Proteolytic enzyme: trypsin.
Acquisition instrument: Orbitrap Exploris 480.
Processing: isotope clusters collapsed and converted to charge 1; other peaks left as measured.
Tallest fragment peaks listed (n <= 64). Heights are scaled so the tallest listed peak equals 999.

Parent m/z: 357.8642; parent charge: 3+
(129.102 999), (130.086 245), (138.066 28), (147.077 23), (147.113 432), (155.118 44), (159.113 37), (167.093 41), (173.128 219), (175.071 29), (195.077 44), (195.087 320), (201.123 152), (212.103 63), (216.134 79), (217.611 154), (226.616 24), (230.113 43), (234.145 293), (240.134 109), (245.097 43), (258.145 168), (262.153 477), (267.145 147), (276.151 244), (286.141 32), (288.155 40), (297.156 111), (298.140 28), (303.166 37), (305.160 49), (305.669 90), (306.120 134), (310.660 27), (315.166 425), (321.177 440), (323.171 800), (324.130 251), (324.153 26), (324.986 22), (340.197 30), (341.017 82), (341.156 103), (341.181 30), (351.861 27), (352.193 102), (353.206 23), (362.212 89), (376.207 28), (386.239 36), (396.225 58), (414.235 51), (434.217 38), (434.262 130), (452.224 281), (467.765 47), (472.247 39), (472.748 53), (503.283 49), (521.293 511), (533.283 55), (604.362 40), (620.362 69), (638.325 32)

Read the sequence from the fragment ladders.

The uncharged mass of the precursor at m/z 357.8642 (3+) is 1070.571 Da.

Here is the y series, read from the C-terminus and starting from water plus a proton (19.018):
y1 147.113: +128.095 = K
y2 234.145: +87.032 = S
y3 321.177: +87.032 = S
y4 434.262: +113.085 = L/I
y5 521.293: +87.031 = S
y6 620.362: +99.069 = V
From: last y ion; to: whole peptide (MH+); difference: 451.22 = a stretch of undetermined residues

b ladder (N-terminus first), start = proton (1.007):
b2 195.087: +194.080 = a gap that could be G + H
b3 324.130: +129.043 = E
b4 452.224: +128.094 = K
b6 638.325: +186.101 = a gap that could be S + V

From these steps alone: {194.080}EKVSLSSK. L = Leu or Ile.

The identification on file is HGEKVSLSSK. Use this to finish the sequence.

HG accounts for the 194.080 gap (calc. 194.080).
Total: 1070.572 Da calculated, 1070.571 Da from the precursor.

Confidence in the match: confident
Labelled peaks: y1 147.113; y2 234.145; y3 321.177; y4 434.262; y5 521.293; y6 620.362; y9 2+ 467.765; b2 195.087; b3 324.130; b4 452.224; b4 2+ 226.616; b5 2+ 276.151; b6 638.325; b7 2+ 376.207; y1-H2O 129.102; y1-NH3 130.086; y2-H2O 216.134; y3-H2O 303.166; y5-H2O 503.283; b3-H2O 306.120; b4-H2O 434.217; b4-H2O 2+ 217.611; b5-H2O 533.283; b5-H2O 2+ 267.145; b6-H2O 2+ 310.660; a2 167.093; precursor-H2O 3+ 351.861; precursor-NH3 3+ 352.193; SS-CO internal 147.077; SL-CO internal 173.128; SS internal 175.071; SL internal 201.123; EK-H2O internal 240.134; EK internal 258.145; SLS internal 288.155; GEK-H2O internal 297.156; GEK internal 315.166; GEKV internal 414.235